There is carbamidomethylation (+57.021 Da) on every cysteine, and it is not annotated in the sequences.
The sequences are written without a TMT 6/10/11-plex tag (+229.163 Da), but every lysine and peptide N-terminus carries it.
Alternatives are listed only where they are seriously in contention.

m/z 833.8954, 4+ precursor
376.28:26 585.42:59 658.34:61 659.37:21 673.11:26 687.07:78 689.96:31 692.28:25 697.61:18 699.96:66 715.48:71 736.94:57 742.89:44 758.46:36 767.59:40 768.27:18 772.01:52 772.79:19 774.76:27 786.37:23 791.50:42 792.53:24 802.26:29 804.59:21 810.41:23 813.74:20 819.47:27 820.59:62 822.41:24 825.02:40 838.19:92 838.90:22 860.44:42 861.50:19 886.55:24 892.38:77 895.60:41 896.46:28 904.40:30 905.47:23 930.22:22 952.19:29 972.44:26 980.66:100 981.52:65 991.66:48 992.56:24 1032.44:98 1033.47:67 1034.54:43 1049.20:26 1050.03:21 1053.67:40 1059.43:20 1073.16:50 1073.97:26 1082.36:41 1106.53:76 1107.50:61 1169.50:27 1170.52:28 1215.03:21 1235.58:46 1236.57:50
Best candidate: FWEVISDEHGIDPTGSYHGDSDLQLER as its M+1 isotope (0.60); FWEVISDEHGIDPTGSYHGDSDLQ[Deamidated]LER (0.20)
Measured neutral mass: 3331.552 Da (M+1 peak)
Identified fragments for the first candidate: y5+ 658.34, y7+ 860.44, y9+ 1032.44, y10+ 1169.50, y10++ 585.42, y15++ 838.19, y16++ 895.60, y17++ 952.19, y18++ 980.66, y19++ 1049.20, y19+++ 699.96, y20+++ 742.89, y22++ 1215.03, b3+ 692.28, b4+ 791.50, b5+ 904.40, b7+ 1106.53, b8+ 1235.58, b9++ 687.07, b10++ 715.48, b11++ 772.01, b17++ 1082.36, b18+++ 767.59, b19+++ 786.37, b20++ 1236.57, b20+++ 825.02, b22+++ 892.38, y16-H2O++ or b5-H2O+ 886.55, b6+ or b16-H2O++ 991.66, y5+ iso1 659.37, b4+ iso1 792.53, y7+ iso1 861.50, y9+ iso1 1033.47, b7+ iso1 1107.50

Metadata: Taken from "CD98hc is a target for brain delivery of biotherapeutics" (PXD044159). In terms of species, the sample is from Homo sapiens. Digestion of the proteins employed trypsin. How were the spectra acquired? On Orbitrap Fusion, using CID. Fragment tolerance: 0.5 m/z.